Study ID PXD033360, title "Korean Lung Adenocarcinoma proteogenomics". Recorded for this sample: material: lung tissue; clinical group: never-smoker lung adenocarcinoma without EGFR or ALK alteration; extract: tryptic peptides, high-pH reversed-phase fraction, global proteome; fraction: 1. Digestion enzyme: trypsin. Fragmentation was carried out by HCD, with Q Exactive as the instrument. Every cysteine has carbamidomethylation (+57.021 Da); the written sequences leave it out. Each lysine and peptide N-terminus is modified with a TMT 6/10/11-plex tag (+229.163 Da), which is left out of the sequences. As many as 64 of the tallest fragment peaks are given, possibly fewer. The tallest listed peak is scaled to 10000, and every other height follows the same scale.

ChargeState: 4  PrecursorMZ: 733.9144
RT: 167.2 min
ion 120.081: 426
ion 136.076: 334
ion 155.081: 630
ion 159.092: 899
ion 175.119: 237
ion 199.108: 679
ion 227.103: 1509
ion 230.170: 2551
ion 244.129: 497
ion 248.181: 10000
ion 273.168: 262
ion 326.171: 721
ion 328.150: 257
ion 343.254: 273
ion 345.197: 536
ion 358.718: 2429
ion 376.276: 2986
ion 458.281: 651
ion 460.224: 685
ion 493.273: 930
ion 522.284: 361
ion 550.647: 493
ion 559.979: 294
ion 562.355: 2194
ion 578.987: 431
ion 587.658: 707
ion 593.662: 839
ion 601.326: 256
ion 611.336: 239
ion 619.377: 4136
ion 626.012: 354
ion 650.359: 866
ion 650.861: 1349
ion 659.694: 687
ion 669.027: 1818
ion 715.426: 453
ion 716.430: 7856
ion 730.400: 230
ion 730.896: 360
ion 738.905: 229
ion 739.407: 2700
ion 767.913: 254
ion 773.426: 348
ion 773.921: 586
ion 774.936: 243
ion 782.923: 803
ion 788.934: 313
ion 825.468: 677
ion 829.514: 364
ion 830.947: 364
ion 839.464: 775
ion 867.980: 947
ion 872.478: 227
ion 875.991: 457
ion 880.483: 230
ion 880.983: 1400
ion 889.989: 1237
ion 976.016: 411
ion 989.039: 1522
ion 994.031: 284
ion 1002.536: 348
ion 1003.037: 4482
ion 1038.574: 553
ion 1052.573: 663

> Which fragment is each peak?
376.276 is y1; 562.355 is y2; 619.377 is y3; 716.430 is y4; 358.718 is y4(2+); 829.514 is y5; 345.197 is b1; 460.224 is b2; 739.407 is b8(2+); 493.273 is b8(3+); 782.923 is b9(2+); 522.284 is b9(3+); 839.464 is b10(2+); 559.979 is b10(3+); 889.989 is b11(2+); 593.662 is b11(3+); 626.012 is b12(3+); 1003.037 is b13(2+); 669.027 is b13(3+); 1052.573 is b14(2+); 273.168 is y2-17(2+); 730.400 is b8-18(2+); 730.896 is b8-17(2+); 773.921 is b9-18(2+); 830.947 is b10-17(2+); 880.983 is b11-18(2+); 994.031 is b13-18(2+); 155.081 is int PG; 199.108 is int TP; 227.103 is int PE; 326.171 is int PEV; 328.150 is int TPE; 120.081 is imm(F); 159.092 is imm(W); 230.170 is whole tag

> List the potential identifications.
DDFKRELDSITPEVLPGWK - very strong, 99%

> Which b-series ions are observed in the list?
b1, b2, b8, b9, b10, b11, b12, b13 and b14.

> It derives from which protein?
MICOS complex subunit MIC60 (IMMT, Q16891), residues 367 to 385.

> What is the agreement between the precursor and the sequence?
-1.0 ppm, based on a calculated m/z of 733.9151.

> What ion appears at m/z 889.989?
The identity of the m/z 889.989 peak is b11(2+): the first 11 residues (DDFKRELDSIT), charge 2+.